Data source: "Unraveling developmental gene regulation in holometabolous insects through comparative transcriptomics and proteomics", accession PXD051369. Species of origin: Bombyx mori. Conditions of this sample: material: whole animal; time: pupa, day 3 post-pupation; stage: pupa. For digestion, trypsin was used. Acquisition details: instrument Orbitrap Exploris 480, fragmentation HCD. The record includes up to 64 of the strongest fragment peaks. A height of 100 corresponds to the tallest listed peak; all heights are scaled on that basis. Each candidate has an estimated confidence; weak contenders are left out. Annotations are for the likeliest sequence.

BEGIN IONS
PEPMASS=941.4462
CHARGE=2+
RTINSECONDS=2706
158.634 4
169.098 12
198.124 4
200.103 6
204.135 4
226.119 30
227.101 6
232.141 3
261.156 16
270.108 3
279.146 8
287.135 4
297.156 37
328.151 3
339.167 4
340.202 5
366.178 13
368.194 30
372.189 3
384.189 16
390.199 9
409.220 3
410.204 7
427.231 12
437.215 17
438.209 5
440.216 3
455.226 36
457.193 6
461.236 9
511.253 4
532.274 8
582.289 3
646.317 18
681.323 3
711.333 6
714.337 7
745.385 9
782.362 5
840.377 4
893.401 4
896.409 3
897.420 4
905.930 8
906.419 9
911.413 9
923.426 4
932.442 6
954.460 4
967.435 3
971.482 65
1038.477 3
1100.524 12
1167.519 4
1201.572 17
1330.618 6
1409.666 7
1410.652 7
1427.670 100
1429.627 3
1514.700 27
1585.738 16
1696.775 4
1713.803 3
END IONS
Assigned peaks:
y(14) 1427.670
y(10) 971.482
b(3) 297.156
b(5) 455.226
int(PQ) 226.119
b(4) 368.194
y(15) 1514.700
y(7) 646.317
b(5)-H2O 437.215
y(12) 1201.572
y(16) 1585.738
y(3) 261.156
int(PQAS) 384.189
a(5) 427.231
b(2) 169.098
y(11) 1100.524
y(8) 745.385
y(5) 461.236
y(4) 390.199
b(9) 911.413
y(18)^2+ 905.930
b(3)-H2O 279.146
y(6) 532.274
y(14)-H2O 1409.666
y(14)^2+ 714.337
y(14)-NH3 1410.652
int(PETE) 457.193
int(QA) 200.103
prec-H2O^2+ 932.442
y(13) 1330.618
b(8) 782.362
b(9)-H2O 893.401
y(18)-NH3^2+ 897.420
y(17)-NH3 1696.775
int(QAS) 287.135
y(10)-NH3 954.460
int(PEVNA) 511.253
int(PQ-CO) 198.124
y(2) 204.135
y(4)-H2O 372.189
y(17) 1713.803
b(7) 681.323
int(PEVNAA) 582.289
int(PET) 328.151
int(PEVN) 440.216
Candidate sequences: {"APQASPETEPEVNAAEGGK": "very strong"}
Modified residues: none
Molecular formula: C78H124N22O32
Calculated mass: 1880.8752 Da
Precursor error: +1.4 ppm
Precursor neutral mass: 1880.878 Da
Order taken from the database: P10-E11, G18-K19